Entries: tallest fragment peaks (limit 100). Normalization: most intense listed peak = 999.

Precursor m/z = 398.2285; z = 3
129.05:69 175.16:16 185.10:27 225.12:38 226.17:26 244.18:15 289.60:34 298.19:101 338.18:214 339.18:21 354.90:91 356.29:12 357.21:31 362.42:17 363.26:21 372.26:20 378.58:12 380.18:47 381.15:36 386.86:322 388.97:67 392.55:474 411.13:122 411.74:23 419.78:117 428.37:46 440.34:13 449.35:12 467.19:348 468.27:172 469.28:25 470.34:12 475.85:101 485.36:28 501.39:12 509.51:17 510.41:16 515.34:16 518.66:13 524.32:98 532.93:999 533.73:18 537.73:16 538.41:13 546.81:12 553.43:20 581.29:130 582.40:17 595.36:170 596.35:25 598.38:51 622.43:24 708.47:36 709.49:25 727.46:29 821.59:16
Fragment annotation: 532.93 (y8^2), 392.55 (p-18^3), 467.19 (y3), 338.18 (y2), 595.36 (y4), 411.13 (y6^2), 475.85 (y7^2), 298.19 (y4^2), 354.90 (y5^2 or b6-18^2), 598.38 (b5), 428.37 (b7^2), 225.12 (b2-18), 485.36 (b4), 596.35 (y4 iso1)
Interpretation: KNEIIKEYR
Confidence in the match: 0.99
Mods: none; Calculated mass: 1191.6612 Da; Mass error: +2.1 ppm; Backbone bonds with an ion: 7 of 8; Source protein: Small ribosomal subunit protein uS15 (rpsO, A6QGH2); Residues: 8-16; Order not shown by the fragments: Y8-R9

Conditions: Sample origin: Staphylococcus aureus subsp. aureus str. Newman. Digestion of the proteins employed trypsin. MS/MS fragmentation: CID. The fragment scans are low resolution (about ±0.5 m/z).